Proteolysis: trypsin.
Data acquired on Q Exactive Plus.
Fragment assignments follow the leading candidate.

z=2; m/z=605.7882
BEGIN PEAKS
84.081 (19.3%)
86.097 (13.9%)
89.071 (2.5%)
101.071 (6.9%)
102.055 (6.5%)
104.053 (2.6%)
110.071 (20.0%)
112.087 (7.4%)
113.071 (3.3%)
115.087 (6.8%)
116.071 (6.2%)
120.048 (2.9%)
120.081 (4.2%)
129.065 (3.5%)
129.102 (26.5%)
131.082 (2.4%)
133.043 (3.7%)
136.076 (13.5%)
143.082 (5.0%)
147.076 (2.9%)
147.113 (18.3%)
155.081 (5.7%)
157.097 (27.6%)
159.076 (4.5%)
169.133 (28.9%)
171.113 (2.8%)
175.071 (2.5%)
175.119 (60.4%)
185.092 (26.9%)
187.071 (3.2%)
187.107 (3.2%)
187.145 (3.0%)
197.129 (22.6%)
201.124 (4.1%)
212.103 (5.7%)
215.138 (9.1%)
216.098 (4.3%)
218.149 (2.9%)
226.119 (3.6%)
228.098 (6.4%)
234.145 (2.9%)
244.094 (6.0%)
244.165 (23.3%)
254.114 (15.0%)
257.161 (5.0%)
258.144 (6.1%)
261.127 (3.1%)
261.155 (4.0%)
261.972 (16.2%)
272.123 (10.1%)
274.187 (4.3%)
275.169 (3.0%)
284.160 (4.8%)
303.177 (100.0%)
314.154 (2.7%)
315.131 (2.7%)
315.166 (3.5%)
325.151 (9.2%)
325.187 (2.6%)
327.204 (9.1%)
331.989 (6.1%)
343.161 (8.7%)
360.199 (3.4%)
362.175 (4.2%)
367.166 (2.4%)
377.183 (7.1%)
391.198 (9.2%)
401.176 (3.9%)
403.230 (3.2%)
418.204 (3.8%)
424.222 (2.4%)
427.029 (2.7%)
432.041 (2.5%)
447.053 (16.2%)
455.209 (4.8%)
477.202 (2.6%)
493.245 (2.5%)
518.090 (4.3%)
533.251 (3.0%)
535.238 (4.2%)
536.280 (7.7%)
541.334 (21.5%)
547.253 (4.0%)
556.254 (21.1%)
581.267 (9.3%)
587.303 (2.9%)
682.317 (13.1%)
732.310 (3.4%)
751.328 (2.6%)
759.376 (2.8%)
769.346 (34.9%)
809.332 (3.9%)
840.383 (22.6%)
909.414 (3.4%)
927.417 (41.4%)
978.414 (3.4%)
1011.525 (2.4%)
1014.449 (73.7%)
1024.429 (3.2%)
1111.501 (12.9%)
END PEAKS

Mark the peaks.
{"y1 +R": 175.119, "y2 +Q": 303.177, "y3 +D": 418.204, "y4 +Y": 581.267, "y5 +T": 682.317, "y6 +S": 769.346, "y7 +A": 840.383, "y8 +S": 927.417, "y9 +S": 1014.449, "y10 +P": 1111.501, "y10²⁺": 556.254, "b2 +VP": 197.129, "b3 +S": 284.160, "y3-NH3": 401.176, "y8-H2O": 909.414, "y8-H2O²⁺": 455.209, "y10-H2O²⁺": 547.253, "b5-H2O": 424.222, "a2": 169.133, "SA-CO internal": 131.082, "SS-CO internal": 147.076, "PS-CO internal": 157.097, "SA internal": 159.076, "SS internal": 175.071, "PS internal": 185.092, "DQ-CO internal": 216.098, "DQ internal": 244.094, "PSS-H2O internal": 254.114, "PSS internal": 272.123, "PSSA internal": 343.161, "immonium Q": 101.071, "immonium R-NH3": 112.087, "immonium Y": 136.076}

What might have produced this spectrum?
VPSSASTYDQR, 99%